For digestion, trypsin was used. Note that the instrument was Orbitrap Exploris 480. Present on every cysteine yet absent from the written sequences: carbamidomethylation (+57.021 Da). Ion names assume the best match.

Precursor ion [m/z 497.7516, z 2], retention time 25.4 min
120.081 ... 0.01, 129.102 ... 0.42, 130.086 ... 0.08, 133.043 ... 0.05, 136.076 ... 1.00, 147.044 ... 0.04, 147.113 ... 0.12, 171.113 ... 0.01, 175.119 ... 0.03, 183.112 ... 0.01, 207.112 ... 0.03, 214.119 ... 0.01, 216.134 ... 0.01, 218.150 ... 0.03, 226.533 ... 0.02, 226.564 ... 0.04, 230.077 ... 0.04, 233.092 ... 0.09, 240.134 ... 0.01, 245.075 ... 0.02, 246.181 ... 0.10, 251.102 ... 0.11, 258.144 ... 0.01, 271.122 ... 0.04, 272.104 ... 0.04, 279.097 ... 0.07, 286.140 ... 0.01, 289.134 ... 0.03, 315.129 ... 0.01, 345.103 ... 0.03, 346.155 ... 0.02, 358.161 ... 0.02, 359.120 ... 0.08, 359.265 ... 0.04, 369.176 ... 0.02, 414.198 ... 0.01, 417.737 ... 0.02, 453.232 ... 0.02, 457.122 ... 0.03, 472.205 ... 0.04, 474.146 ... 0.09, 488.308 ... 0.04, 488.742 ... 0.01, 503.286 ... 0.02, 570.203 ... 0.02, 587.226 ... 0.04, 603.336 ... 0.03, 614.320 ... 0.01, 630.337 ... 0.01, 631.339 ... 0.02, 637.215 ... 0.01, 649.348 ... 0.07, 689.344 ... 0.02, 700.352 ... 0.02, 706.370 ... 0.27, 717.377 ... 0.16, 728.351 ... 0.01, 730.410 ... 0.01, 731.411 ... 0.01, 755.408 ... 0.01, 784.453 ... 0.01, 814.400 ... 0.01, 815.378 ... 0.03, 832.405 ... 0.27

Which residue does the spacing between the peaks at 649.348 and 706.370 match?
They sit 57.022 apart, and that matches glycine (G) (residue mass 57.021).

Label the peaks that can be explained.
{"175.119": "y1", "453.232": "y3", "649.348": "y5", "706.370": "y6", "417.737": "y7^2+", "289.134": "b2", "346.155": "b3", "689.344": "y6-NH3", "271.122": "b2-H2O", "272.104": "b2-NH3", "133.043": "a1", "488.742": "precursor-H2O^2+", "120.081": "F immonium"}

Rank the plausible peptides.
{"CKGPVMFR": "99%"}
Likely also present: YDNDEIVK (2+), giving y1 147.113, y2 246.181, b2 279.097, y3 359.265, y4 488.308, y5 603.336, b5 637.215, y6 717.377, y7 832.405